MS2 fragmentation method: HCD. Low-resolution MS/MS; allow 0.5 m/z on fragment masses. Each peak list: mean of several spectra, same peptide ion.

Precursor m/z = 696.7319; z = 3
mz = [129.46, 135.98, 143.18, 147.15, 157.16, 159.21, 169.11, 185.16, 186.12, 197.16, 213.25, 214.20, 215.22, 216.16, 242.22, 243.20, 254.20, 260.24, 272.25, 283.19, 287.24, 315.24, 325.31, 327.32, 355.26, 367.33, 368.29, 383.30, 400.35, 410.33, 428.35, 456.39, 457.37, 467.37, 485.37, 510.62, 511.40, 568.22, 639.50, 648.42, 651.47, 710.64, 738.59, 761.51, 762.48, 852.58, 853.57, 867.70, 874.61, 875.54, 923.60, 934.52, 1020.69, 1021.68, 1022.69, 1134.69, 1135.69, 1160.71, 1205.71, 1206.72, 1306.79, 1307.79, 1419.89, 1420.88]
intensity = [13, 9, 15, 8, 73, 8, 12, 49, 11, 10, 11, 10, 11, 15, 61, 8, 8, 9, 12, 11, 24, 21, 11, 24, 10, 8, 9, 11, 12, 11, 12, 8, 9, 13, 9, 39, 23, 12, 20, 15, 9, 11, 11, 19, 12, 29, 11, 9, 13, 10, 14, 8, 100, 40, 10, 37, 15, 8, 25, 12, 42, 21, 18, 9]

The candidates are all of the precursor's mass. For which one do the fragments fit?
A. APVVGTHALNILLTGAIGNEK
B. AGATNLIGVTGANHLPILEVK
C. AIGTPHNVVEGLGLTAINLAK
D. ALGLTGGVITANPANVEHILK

Option D.

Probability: 99%
Peaks accounted for: 1020.69 y9, 157.16 a2, 242.22 b3, 185.16 b2, 1306.79 y12, 1021.68 y9 M+1, 510.62 y4 or y9 2+, 1134.69 y10, 852.58 y7, 1205.71 y11, 327.32 a4, 1307.79 y12 M+1, 639.50 y5, 1419.89 y13, 1135.69 y10 M+1, 923.60 y8, 568.22 y10 2+, 428.35 a5, 1206.72 y11 M+1, 710.64 y13 2+, 738.59 y6, 853.57 y7 M+1, 355.26 b4 or y3-H2O, 867.70 y17 2+, 485.37 a6, 1420.88 y13 M+1, 651.47 b8-H2O, 260.24 y2, 147.15 y1, 456.39 b5